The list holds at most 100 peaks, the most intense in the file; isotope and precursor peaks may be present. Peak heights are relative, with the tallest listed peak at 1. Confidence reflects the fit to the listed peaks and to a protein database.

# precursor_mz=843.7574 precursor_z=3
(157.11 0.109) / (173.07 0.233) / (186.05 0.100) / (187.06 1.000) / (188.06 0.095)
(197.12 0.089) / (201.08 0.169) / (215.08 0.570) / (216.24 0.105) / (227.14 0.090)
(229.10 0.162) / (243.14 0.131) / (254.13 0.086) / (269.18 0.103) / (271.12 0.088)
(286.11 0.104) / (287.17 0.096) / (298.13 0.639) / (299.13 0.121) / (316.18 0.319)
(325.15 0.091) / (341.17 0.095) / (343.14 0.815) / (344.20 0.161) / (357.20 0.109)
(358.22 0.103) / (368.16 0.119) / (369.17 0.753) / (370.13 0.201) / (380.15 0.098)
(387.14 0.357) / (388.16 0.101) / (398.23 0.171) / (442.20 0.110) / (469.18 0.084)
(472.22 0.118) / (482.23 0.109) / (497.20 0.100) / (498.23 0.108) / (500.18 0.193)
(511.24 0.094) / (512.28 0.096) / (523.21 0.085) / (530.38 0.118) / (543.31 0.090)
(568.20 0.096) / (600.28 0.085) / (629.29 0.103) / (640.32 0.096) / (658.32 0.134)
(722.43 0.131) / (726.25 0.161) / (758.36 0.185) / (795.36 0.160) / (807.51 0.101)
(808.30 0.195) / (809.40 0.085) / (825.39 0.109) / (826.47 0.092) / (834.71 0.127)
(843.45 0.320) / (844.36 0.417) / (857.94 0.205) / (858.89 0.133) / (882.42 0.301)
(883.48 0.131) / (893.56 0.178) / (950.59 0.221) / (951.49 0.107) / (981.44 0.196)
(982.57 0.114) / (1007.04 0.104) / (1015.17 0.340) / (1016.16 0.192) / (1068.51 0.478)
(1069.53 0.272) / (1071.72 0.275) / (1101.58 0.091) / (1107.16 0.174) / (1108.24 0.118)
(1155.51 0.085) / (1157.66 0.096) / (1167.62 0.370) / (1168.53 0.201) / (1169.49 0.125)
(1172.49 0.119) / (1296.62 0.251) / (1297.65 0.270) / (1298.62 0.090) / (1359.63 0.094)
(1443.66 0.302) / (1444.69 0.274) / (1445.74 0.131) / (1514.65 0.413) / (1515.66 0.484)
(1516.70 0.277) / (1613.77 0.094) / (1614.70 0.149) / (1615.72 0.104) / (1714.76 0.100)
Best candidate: DVTALENATVAFEVSVSHDTVPVK as its M+1 isotope 0.75; or DVTALEN[+0.9840]ATVAFEVSVSHDTVPVK 0.10
Deamidation and a 13C precursor both add about 1 Da.
Protein: Titin (TTN, Q8WZ42); Position in protein: 2803-2826; Protein's organism: Homo sapiens
Peak assignments under the best match: 187.06: a2; 215.08: b2; 229.10: y2-NH3; 298.13: b3-H2O; 316.18: b3; 325.15: y3-H2O; 343.14: y3; 369.17: b4-H2O; 370.13: b4-H2O+i; 387.14: b4; 388.16: b4+i; 398.23: y7(2+); 442.20: y4; 472.22: a5; 500.18: b5; 543.31: y5; 629.29: b6; 658.32: y6; 722.43: y13(2+); 726.25: b7-NH3; 758.36: y14(2+); 795.36: y7; 807.51: y15(2+); 857.94: y16(2+); 882.42: y8; 883.48: y8+i; 893.56: y17(2+); 950.59: y18(2+); 981.44: y9; 982.57: y9+i; 1015.17: y19(2+); 1068.51: y10; 1069.53: y10+i; 1071.72: y20(2+); 1107.16: y21(2+); 1157.66: y22(2+); 1167.62: y11; 1168.53: y11+i; 1296.62: y12; 1443.66: y13; 1444.69: y13+i; 1514.65: y14; 1515.66: y14+i; 1613.77: y15; 1714.76: y16

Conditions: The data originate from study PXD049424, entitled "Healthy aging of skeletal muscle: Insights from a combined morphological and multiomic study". The analysed material came from Homo sapiens. Sample conditions: material: skeletal muscle biopsy; clinical group: healthy (no neuromuscular disorder); extract: whole tissue protein lysate, tryptic digest. The protein sample was treated with trypsin for digestion. Acquisition: HCD on Orbitrap Fusion Lumos. Fragments were measured at unit resolution, so match them within 0.5 m/z.